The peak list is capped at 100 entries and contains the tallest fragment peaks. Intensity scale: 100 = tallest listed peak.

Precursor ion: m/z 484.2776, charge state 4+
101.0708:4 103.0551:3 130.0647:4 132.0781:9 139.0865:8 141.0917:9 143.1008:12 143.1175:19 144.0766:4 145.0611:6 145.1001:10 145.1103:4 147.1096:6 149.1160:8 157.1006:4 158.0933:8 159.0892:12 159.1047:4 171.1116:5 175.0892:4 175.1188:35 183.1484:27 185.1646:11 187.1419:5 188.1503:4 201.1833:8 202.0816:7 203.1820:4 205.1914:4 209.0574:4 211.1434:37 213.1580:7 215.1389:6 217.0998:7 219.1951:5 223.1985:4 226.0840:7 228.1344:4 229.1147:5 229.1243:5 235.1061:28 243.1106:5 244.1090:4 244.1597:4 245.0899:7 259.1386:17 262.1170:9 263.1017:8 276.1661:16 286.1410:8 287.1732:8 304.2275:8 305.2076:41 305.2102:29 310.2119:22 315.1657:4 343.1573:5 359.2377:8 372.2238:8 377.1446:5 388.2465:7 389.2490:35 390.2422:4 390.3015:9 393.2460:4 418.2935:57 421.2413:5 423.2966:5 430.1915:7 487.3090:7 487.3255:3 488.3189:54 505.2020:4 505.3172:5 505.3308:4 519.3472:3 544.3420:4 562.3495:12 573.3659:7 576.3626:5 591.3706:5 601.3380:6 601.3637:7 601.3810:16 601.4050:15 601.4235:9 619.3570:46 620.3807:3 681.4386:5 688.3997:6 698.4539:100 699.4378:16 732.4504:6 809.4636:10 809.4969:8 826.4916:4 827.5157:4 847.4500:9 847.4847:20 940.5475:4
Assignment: [iTRAQ8plex]-LSGGIDFNQPLVITR
ID confidence: 0.99
Chemical formula: C80[13C]7H144N23[15N]O25
Precursor error: -6.5 ppm
Intensity explained: 46%
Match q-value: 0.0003
Protein: PDZ and LIM domain protein 3 (PDLIM3, A0ABI7X2V7)
Residues: 17-31
Taxon: Felis catus
Neutral mass: 1933.081 Da
Residues the ladder does not order: G4-I5, N8-Q9
Fragment ions: {"101.0708": "immonium Q", "158.0933": "y1-NH3", "175.1188": "y1", "202.0816": "SGG internal", "228.1344": "GGI internal", "259.1386": "y2-NH3", "276.1661": "y2", "286.1410": "GID internal", "305.2102": "intact tag", "310.2119": "PLV internal", "315.1657": "SGGI internal", "372.2238": "y3-NH3", "377.1446": "DFN internal", "389.2490": "y3", "390.3015": "a1", "418.2935": "b1", "423.2966": "PLVI internal", "487.3255": "b2-H2O", "488.3189": "y4", "505.2020": "DFNQ internal", "505.3308": "b2", "544.3420": "b3-H2O", "562.3495": "b3", "601.3637": "b4-H2O", "601.4050": "y5", "681.4386": "y6-NH3", "698.4539": "y6", "732.4504": "b5", "809.4969": "y7-NH3", "847.4847": "b6", "940.5475": "y8"}

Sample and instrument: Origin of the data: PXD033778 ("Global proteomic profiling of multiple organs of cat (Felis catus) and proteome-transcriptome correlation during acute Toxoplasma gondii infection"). Sampled organism(s): Felis catus. Conditions of this sample: time: 7 days post-infection. The protease here was trypsin. The instrument in this experiment was TripleTOF 5600.